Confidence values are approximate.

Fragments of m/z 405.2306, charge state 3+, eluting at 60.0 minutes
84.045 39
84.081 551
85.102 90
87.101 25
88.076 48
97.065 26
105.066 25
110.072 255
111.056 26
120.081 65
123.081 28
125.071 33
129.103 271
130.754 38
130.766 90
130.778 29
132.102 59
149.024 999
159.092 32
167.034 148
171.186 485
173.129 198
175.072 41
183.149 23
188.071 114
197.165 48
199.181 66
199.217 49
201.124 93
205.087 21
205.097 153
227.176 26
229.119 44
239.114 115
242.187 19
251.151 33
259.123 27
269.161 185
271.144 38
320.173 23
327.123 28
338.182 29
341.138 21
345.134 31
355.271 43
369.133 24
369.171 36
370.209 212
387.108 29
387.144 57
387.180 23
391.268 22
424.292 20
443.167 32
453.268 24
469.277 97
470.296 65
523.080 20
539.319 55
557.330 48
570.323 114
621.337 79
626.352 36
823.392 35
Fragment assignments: imm. K-NH3 = 84.081, imm. H = 110.072, y1 = 132.102, b2 = 242.187, y2-H2O = 251.151, y2 = 269.161, internal VTH-H2O = 320.173, internal VTH = 338.182, b3 = 355.271, y3 = 370.209, b4-NH3 = 453.268, y4 = 469.277, b4 = 470.296, b5-H2O = 539.319, b5 = 557.330, y5 = 570.323, b6-H2O = 626.352
Assignment: KLLDSSTVTHL
Est. probability: 0.99
Other contenders: none
Mods: none | Explained intensity: 32% | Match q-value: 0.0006 | Protein's organism: Homo sapiens | Precursor neutral mass: 1212.670 Da | Order not shown by the fragments: K1-L2

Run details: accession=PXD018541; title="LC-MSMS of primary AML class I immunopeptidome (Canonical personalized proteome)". Source organism: Homo sapiens. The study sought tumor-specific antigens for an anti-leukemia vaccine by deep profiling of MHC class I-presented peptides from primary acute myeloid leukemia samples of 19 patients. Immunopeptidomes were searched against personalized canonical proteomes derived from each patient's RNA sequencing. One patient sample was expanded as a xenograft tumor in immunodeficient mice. Sample details: material: leukemic blasts; clinical group: acute myeloid leukemia; extract: MHC class I peptides. Peptides analyzed as is, no protease digest. The experiment used Q Exactive HF as its mass spectrometer.